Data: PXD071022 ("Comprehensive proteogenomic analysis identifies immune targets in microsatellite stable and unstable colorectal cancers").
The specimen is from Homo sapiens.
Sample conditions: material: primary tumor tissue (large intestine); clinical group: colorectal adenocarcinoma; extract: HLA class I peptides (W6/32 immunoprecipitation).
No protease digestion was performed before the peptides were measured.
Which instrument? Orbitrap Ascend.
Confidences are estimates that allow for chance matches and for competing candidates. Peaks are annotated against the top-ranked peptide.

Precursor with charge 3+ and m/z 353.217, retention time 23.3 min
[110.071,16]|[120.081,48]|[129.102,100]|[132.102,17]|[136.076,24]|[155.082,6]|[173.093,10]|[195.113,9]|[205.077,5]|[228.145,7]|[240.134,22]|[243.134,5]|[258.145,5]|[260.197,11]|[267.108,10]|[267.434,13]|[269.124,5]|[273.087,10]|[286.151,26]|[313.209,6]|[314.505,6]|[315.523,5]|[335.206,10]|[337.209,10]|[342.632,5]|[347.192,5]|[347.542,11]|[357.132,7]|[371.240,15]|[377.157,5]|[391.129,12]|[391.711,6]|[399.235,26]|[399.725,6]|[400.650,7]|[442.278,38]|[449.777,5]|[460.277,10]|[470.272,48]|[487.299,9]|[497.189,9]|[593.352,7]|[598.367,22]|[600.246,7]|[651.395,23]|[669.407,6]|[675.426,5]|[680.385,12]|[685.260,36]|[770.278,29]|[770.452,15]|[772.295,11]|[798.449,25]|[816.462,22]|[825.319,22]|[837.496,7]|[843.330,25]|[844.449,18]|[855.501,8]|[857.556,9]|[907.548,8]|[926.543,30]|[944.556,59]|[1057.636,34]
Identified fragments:
| m/z | ion |
|---|---|
| 132.102 | y1 |
| 260.197 | y2 |
| 460.277 | y4 |
| 286.151 | b2 |
| 399.235 | b3 |
| 470.272 | b4 |
| 598.367 | b5 |
| 669.407 | b6 |
| 335.206 | b6++ |
| 798.449 | b7 |
| 399.725 | b7++ |
| 926.543 | b8 |
| 269.124 | b2-NH3 |
| 651.395 | b6-H2O |
| 371.240 | a3 |
| 442.278 | a4 |
| 770.452 | a7 |
| 347.542 | precursor-NH3+++ |
| 1057.636 | precursor |
Assignment: RELAKAEKL, probability 0.99
Molecular formula: C46H84N14O14
Matched intensity: 36%
Cleavages seen: 7 of 8
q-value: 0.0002
Residues whose order the peaks leave open: R1-E2